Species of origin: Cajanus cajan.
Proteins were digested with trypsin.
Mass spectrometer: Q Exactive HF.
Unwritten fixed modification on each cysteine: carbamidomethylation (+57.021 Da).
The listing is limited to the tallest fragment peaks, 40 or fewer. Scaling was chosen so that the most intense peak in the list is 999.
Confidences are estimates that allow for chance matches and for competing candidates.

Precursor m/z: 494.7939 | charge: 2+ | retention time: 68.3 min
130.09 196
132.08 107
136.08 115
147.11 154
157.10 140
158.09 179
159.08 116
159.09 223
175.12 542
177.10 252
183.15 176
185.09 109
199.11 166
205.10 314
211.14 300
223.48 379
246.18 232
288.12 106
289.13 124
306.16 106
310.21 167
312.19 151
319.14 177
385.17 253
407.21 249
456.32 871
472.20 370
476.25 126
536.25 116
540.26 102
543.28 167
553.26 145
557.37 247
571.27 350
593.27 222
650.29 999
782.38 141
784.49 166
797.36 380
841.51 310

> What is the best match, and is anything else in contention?
FGNLTPLVK (prob. 0.99)

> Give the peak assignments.
y1 (147.11); y2 (246.18); y4 (456.32); y5 (557.37); y7 (784.49); y8 (841.51); b2 (205.10); b3 (319.14); y1-NH3 (130.09); a2 (177.10); internal PLV (310.21); internal LTP (312.19)
Another precursor seems to contribute: SPTGEVIFGGETMR (3+, m/z 494.24): y1 (175.12); b2 (185.09); y2 (306.16); y3 (407.21); b5 (472.20); y4 (536.25); b6 (571.27); y5 (593.27); y6 (650.29); y7 (797.36)